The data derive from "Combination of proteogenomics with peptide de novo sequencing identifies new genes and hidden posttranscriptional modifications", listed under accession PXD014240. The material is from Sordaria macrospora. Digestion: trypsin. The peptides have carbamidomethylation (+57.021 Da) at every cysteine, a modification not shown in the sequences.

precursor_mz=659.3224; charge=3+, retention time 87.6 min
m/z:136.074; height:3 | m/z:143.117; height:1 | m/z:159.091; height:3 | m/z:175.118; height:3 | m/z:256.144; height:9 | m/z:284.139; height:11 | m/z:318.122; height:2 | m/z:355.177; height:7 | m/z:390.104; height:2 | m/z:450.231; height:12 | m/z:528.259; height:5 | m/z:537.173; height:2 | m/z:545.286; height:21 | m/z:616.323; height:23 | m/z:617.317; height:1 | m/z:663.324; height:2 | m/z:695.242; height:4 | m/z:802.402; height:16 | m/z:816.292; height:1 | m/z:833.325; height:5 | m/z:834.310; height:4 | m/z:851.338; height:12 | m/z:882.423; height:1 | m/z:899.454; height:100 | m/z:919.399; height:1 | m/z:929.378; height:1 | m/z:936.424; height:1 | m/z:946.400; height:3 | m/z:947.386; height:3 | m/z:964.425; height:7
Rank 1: FCNDTGVGLIPWAPLCR [high, 99%]
PTMs: only the fixed ones; Elemental formula: C88H134N24O24S2; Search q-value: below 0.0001; From protein: NADP-dependent oxidoreductase domain-containing protein (SMACR_07934, A0A8S8ZDH5); Location: 235-251; Observed mass: 1974.945 Da; Stretches of unproven order: F1-D4, T5-G6, V7-G8, P14-C16
Annotation:
m/z:136.074; height:3; assignment:n/a | m/z:143.117; height:1; assignment:n/a | m/z:159.091; height:3; assignment:immonium W | m/z:175.118; height:3; assignment:y1 | m/z:256.144; height:9; assignment:int(PW-CO) | m/z:284.139; height:11; assignment:int(PW) | m/z:318.122; height:2; assignment:y2-NH3 | m/z:355.177; height:7; assignment:int(PWA) | m/z:390.104; height:2; assignment:int(CND) | m/z:450.231; height:12; assignment:y7(2+) | m/z:528.259; height:5; assignment:y4-NH3 | m/z:537.173; height:2; assignment:b4 | m/z:545.286; height:21; assignment:y4 | m/z:616.323; height:23; assignment:y5 | m/z:617.317; height:1; assignment:n/a | m/z:663.324; height:2; assignment:n/a | m/z:695.242; height:4; assignment:b6 | m/z:802.402; height:16; assignment:y6 | m/z:816.292; height:1; assignment:n/a | m/z:833.325; height:5; assignment:b8-H2O | m/z:834.310; height:4; assignment:b8-NH3 | m/z:851.338; height:12; assignment:b8 | m/z:882.423; height:1; assignment:y7-NH3 | m/z:899.454; height:100; assignment:y7 | m/z:919.399; height:1; assignment:n/a | m/z:929.378; height:1; assignment:n/a | m/z:936.424; height:1; assignment:a9 | m/z:946.400; height:3; assignment:b9-H2O | m/z:947.386; height:3; assignment:b9-NH3 | m/z:964.425; height:7; assignment:b9